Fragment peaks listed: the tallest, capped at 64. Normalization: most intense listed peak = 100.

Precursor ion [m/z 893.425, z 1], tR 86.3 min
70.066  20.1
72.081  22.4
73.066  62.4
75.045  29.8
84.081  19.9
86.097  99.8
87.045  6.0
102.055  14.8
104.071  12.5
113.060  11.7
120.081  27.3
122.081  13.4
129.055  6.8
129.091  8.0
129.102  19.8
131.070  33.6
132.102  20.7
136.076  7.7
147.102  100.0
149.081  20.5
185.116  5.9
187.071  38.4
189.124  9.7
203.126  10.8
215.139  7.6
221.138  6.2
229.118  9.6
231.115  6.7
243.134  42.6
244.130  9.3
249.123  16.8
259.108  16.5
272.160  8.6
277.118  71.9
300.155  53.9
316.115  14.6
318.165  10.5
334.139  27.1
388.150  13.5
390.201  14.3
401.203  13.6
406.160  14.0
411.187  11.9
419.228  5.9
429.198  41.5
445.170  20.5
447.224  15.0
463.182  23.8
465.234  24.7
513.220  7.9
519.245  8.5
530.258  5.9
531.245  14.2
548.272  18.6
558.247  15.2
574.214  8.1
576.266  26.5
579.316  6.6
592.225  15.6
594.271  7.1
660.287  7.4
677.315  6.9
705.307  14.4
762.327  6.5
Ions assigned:
132.102: y1
189.124: y2
318.165: y3
465.234: y4
594.271: y5
187.071: b2
300.155: b3
429.198: b4
576.266: b5
705.307: b6
762.327: b7
447.224: y4-H2O
411.187: b4-H2O
272.160: a3
401.203: a4
548.272: a5
677.315: a6
334.139: int FEG
388.150: int EFE-H2O
390.201: int IEF
406.160: int EFE
463.182: int EFEG
519.245: int EIEF
86.097: immonium L/I
102.055: immonium E
120.081: immonium F
Rank 1: GEIEFEGL (very high)
Formula: C40H60N8O15; Calculated monoisotopic mass: 892.4178 Da; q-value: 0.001; Protein: Gamma-adducin (ADD3, Q9UEY8); Residues: 367-374; Organism: Homo sapiens

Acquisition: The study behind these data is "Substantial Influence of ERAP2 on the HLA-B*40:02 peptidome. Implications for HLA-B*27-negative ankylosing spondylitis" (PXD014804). Sample species: Homo sapiens. Conditions of this sample: strain: HMy2.C1R transfected with HLA-B*40:02; material: B lymphoblastoid cells; extract: HLA class I-bound peptides (W6/32 immunoaffinity, acid elution). Enzyme: none (no digestion step). Tandem mass spectra were obtained on Q Exactive by means of HCD fragmentation.